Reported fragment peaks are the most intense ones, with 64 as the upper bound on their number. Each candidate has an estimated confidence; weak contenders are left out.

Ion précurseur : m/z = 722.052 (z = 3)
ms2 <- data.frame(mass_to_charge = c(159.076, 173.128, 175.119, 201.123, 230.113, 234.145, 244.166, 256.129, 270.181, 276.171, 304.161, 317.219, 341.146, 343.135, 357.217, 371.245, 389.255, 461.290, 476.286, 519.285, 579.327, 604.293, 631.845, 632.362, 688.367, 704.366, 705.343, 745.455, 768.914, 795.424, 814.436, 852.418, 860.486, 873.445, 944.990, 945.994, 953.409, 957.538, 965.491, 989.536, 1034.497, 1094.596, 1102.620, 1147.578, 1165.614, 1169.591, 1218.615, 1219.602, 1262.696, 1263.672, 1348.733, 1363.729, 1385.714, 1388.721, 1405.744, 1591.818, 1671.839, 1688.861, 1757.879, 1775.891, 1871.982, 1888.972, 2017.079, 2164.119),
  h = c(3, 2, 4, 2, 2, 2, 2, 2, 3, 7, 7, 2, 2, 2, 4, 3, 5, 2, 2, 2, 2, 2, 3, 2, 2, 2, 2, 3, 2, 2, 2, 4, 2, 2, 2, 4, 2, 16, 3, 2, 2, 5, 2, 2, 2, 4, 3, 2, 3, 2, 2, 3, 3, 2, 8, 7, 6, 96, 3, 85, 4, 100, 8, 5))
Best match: FKLSPE(cam)GIAIYAERVEER (0.90)
Mods: carbamidomethylation on E6
Molecular formula: C97H154N26O30
Matched intensity: 76%
Source protein: Small ribosomal subunit protein uS3 (RPS3, A0A1D8PSV5)
Stretches of unproven order: I8-E13, R14-E16
Assigned peaks:
- y16+, 1888.972
- y14+, 1688.861
- y15+, 1775.891
- y12+, 1405.744
- y17+, 2017.079
- y2+, 304.161
- y13+, 1591.818
- b2+, 276.171
- y14-NH3+, 1671.839
- b3+, 389.255
- y1+, 175.119
- y15-H2O+, 1757.879
- y10-NH3+, 1218.615
- b3-H2O+, 371.245
- y8-NH3+, 1034.497
- y11+, 1348.733
- y12-NH3+, 1388.721
- y16++, 944.990
- internal LS-CO, 173.128
- y5+, 688.367
- b4+, 476.286
- y9-NH3+, 1147.578
- internal LS, 201.123
- internal PE(cam)G, 341.146

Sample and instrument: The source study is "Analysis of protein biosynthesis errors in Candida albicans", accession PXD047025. Sample: Candida albicans. The sample: strain: T0; genotype: wild type; material: cells; medium: YPD; time: exponential phase (OD 1.0-1.5). The peptides result from digestion with trypsin. The mass spectrometer was Q Exactive.